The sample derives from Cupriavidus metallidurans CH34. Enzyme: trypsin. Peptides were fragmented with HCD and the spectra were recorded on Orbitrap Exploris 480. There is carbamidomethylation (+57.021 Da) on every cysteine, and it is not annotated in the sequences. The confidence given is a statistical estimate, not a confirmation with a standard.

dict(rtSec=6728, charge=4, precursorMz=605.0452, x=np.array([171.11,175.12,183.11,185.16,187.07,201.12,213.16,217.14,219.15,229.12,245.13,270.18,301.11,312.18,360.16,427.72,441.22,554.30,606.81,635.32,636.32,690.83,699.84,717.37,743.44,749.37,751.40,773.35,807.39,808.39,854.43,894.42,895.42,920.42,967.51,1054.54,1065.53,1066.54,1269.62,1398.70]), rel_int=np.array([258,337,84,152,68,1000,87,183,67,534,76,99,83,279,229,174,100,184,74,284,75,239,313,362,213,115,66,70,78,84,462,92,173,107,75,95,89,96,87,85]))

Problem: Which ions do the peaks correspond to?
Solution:
175.12 → y(1) +R
312.18 → y(2) +H
441.22 → y(3) +E
554.30 → y(4) +L
717.37 → y(5) +Y
854.43 → y(6) +H
427.72 → y(6) 2+
967.51 → y(7) +I
1054.54 → y(8) +S
606.81 → y(10) 2+ +GT
1269.62 → y(11) +G
635.32 → y(11) 2+
699.84 → y(12) 2+ +E
749.37 → y(13) 2+ +V
229.12 → b(2) +DL
360.16 → b(3) +M
773.35 → b(7)
920.42 → b(8) +F
690.83 → y(12)-H2O 2+
201.12 → a(2)
187.07 → int. DA
217.14 → int. LM-CO
245.13 → int. LM
301.11 → int. DAN

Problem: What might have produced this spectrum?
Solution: {"DLMLDANFVEGGTSIHYLEHR": "very high"}

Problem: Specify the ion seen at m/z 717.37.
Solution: The ion y(5) gives the peak at m/z 717.37; it corresponds to the last 5 residues (YLEHR), charge 1+.

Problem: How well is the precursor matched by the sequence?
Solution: Computed m/z 605.0443, giving +1.5 ppm error.

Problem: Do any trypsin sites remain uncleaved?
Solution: None were missed.

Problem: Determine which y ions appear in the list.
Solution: y1, y2, y3, y4, y5, y6, y7, y8, y10, y11, y12 and y13.